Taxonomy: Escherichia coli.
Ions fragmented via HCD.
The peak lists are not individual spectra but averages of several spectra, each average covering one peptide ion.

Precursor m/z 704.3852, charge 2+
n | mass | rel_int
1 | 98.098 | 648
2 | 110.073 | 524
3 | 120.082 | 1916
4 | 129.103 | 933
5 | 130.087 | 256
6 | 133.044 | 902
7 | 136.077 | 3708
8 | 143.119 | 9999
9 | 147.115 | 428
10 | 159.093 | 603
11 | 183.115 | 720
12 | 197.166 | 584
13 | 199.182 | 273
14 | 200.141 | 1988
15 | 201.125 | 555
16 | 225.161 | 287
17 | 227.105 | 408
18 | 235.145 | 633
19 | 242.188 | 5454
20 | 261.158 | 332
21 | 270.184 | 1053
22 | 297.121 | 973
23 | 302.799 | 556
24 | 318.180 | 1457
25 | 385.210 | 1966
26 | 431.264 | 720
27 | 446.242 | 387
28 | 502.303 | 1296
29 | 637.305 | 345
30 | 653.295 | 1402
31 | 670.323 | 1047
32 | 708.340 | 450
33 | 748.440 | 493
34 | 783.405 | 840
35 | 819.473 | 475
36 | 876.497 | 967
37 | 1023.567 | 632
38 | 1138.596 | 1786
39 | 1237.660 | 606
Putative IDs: {"(+57.02)-IVDFGAFVAIGGGK": "99%"}
Formula: C66H102N16O18
Cleavages seen: 11 of 13
Protein: Polyribonucleotide nucleotidyltransferase (pnp, P05055)
Protein positions: 632-645
Species: Escherichia coli
Assignments: 120.082 -> imm F; 129.103 -> y1-H2O; 130.087 -> y1-NH3; 143.119 -> a1; 147.115 -> y1; 242.188 -> a2; 261.158 -> y3; 270.184 -> b2; 318.180 -> y4; 385.210 -> b3; 431.264 -> y5; 502.303 -> y6; 748.440 -> y8; 819.473 -> y9; 876.497 -> y10; 1023.567 -> y11; 1138.596 -> y12; 1237.660 -> y13